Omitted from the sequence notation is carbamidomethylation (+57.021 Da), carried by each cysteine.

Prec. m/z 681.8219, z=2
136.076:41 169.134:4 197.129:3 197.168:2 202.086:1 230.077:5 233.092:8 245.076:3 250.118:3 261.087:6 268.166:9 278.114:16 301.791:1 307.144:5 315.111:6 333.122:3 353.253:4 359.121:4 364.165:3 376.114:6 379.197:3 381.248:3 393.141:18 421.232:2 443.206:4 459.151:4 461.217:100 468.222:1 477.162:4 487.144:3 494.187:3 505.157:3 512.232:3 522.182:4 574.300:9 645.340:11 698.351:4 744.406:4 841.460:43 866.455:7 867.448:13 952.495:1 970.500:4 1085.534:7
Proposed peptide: YNDEPVAIPGCK
ID confidence: 0.99
Modifications: only the fixed ones | Chemical formula: C59H91N15O20S | Calculated monoisotopic mass: 1361.6286 Da | Precursor mass error: +0.5 ppm | Share of listed intensity explained: 85% | Bonds covered: 9 of 11 | Species: Sordaria macrospora | Residues the ladder does not order: Y1-N2, C11-K12
Annotation: 136.076 = immonium Y, 169.134 = int PV-28, 197.129 = int PV, 230.077 = int ND, 245.076 = int DE, 250.118 = a2, 261.087 = b2-17, 268.166 = int PVA, 278.114 = b2, 307.144 = y2, 315.111 = int PGC, 359.121 = int NDE, 364.165 = y3, 376.114 = b3-17, 381.248 = int PVAI, 393.141 = b3, 421.232 = y8^2, 443.206 = y4-18, 461.217 = y4, 494.187 = a4, 505.157 = b4-17, 522.182 = b4, 574.300 = y5, 645.340 = y6, 744.406 = y7, 841.460 = y8, 952.495 = y9-18, 970.500 = y9, 1085.534 = y10

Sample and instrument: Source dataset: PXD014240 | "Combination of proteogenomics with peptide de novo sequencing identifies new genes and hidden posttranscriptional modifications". Sampled organism(s): Sordaria macrospora. Sample conditions: strain: R19027 (wild type); genotype: wild type; genome: PRJNA391581; material: mycelium; time: 7 days; medium: BMM liquid medium; method: trypsin digestion, pH 8. Proteins were cut into peptides with trypsin.